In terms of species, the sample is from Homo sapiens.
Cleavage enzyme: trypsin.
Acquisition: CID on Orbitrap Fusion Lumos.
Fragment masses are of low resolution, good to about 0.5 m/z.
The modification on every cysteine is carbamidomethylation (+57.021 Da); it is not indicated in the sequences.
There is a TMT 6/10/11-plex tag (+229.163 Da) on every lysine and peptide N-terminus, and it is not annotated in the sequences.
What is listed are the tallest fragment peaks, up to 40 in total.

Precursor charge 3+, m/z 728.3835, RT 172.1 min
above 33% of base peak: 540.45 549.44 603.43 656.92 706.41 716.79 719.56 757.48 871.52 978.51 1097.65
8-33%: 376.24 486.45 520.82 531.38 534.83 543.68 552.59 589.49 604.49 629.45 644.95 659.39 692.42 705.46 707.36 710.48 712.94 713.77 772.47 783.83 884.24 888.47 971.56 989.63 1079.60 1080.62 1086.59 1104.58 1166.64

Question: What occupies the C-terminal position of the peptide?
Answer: Arginine [R].

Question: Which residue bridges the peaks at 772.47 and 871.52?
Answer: Measured gap 99.05 versus residue mass 99.07: a match to valine (V).

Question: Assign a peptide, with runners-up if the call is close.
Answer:
* IPYPGMTN[-17.0265]PEVIQNLER: 90%

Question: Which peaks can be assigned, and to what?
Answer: 531.38 (y4) | 659.39 (y5) | 772.47 (y6) | 871.52 (y7) | 1097.65 (y9) | 549.44 (y9++) | 713.77 (y12++) | 603.43 (b3) | 757.48 (b5) | 888.47 (b6) | 989.63 (b7) | 1086.59 (b8) | 543.68 (b8++) | 656.92 (b10++) | 706.41 (b11++) | 884.24 (b14++) | 1079.60 (y9-H2O) | 540.45 (y9-H2O++) | 971.56 (b7-H2O) | 534.83 (b8-H2O++) | 1166.64 (b9-NH3) | 604.49 (b3 M+1)

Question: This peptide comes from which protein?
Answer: Tyrosine-protein kinase Lck (LCK, P06239), residues 439 to 455.

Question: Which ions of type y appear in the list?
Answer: y4, y5, y6, y7, y9 and y12.

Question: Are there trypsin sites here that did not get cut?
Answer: Count: 0.

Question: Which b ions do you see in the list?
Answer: b3, b5, b6, b7, b8, b10, b11 and b14.